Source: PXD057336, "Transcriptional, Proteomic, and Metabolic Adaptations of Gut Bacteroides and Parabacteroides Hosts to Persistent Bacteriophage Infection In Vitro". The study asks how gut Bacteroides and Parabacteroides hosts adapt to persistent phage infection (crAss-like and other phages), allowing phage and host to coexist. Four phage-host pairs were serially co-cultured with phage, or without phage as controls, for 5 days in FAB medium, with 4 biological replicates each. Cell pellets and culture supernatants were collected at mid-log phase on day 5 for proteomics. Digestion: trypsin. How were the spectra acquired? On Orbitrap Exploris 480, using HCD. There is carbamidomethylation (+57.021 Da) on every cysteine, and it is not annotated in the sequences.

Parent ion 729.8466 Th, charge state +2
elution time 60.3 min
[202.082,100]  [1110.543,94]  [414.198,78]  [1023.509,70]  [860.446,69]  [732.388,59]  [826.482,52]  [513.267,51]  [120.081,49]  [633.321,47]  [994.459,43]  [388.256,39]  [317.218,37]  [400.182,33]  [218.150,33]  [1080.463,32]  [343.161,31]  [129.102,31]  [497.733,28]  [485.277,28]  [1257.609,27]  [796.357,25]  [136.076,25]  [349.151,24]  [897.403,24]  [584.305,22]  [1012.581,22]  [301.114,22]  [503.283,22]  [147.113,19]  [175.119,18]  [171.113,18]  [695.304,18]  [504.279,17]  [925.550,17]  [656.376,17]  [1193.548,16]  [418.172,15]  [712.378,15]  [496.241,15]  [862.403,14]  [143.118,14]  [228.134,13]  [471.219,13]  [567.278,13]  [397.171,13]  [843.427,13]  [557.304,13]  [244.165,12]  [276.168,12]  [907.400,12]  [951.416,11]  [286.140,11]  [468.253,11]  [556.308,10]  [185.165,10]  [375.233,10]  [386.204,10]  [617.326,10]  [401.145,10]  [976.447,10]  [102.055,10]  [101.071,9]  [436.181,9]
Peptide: SNFSYQVEEVTR (near certain, 99%)
Chemical formula: C63H95N17O23 | Theoretical neutral mass: 1457.6787 Da | Error: -0.0 ppm | Cleavages seen: 10 of 11 | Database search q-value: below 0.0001 | Measured neutral mass: 1457.679 Da | Order taken from the database: S1-N2
Explained peaks: imm(Q) 101.071; imm(E) 102.055; imm(F) 120.081; imm(Y) 136.076; y1 175.119; b2 202.082; y2 276.168; b3 349.151; y3 375.233; b4-H2O 418.172; b4 436.181; y4 504.279; y5 633.321; y6 732.388; y7-NH3 843.427; y7 860.446; y8 1023.509; y9 1110.543; y10 1257.609
Another precursor seems to contribute: LASTHYYDELPTTGNEYGR (3+), giving y7 796.357; y8 897.403; b8 951.416; y9 994.459; b9 1080.463; b10 1193.548